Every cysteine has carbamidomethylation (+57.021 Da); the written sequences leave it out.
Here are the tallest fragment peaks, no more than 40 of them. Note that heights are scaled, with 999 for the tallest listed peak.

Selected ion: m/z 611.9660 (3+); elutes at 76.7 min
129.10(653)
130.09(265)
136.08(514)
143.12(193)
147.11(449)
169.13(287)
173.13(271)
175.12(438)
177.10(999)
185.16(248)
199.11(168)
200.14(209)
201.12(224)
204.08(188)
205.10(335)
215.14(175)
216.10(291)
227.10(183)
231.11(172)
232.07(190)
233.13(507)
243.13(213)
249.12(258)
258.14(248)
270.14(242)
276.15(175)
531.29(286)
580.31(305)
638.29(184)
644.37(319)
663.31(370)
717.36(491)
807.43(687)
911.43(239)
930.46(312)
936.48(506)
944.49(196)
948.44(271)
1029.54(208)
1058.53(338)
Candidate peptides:
1. GFSQENINNLHEIYR: fairly confident
Modified residues: none; Chemical formula: C80H120N24O26; Matched intensity: 28%; Bond coverage: 6 of 14; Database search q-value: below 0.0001; Order not shown by the fragments: G1-F2, S3-I7, N9-L10, E12-Y14
Peaks accounted for:
129.10(653) ?
130.09(265) ?
136.08(514) imm Y
143.12(193) ?
147.11(449) ?
169.13(287) ?
173.13(271) ?
175.12(438) y1+
177.10(999) a2+
185.16(248) ?
199.11(168) ?
200.14(209) ?
201.12(224) ?
204.08(188) ?
205.10(335) b2+
215.14(175) ?
216.10(291) ?
227.10(183) ?
231.11(172) ?
232.07(190) ?
233.13(507) ?
243.13(213) ?
249.12(258) ?
258.14(248) ?
270.14(242) ?
276.15(175) ?
531.29(286) ?
580.31(305) y4+
638.29(184) ?
644.37(319) ?
663.31(370) ?
717.36(491) y5+
807.43(687) ?
911.43(239) ?
930.46(312) ?
936.48(506) ?
944.49(196) y7+
948.44(271) ?
1029.54(208) ?
1058.53(338) y8+

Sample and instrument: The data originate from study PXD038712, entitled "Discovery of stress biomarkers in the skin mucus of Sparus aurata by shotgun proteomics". Sample origin: Sparus aurata. Sample conditions: material: skin mucus; treatment: hypoxia. Enzyme: trypsin. Mass spectrometer: Q Exactive.